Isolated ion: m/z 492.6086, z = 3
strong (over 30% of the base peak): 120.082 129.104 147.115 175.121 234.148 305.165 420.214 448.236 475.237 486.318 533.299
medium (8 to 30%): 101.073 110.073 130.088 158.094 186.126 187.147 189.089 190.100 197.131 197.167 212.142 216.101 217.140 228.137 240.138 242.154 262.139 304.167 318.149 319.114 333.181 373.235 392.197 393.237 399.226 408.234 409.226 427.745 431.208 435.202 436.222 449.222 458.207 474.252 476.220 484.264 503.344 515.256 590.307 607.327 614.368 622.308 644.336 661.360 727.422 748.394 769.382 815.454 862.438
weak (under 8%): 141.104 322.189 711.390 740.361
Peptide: KLMLQNSQLSADK (0.99)
Modifications: none
Molecular formula: C62H110N18O21S
Calculated mass: 1474.7814 Da
Error: +15.3 ppm
Matched intensity: 38%
Bond coverage: 9 of 12
Protein's organism: Leuconostoc gelidum
Measured neutral mass: 1474.804 Da
Stretches of unproven order: K1-M3, A11-D12
Identified fragments:
147.12: y1
333.18: y3
420.21: y4
533.30: y5
661.36: y6
748.39: y7
862.44: y8
373.24: b3
486.32: b4
815.45: b7
408.23: b7(2+)
129.10: y1-18
130.09: y1-17
644.34: y6-17
711.39: b6-17
399.23: b7-18(2+)
458.21: int(QNSQ)
101.07: immonium Q

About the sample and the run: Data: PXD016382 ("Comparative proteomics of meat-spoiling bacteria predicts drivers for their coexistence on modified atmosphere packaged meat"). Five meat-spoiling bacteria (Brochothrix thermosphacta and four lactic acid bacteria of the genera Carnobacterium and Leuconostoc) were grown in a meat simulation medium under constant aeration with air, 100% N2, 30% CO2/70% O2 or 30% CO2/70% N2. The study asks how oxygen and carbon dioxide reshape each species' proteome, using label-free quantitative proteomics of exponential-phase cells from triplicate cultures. Protease: trypsin. MS2 spectra: HCD, acquired on Q Exactive HF-X.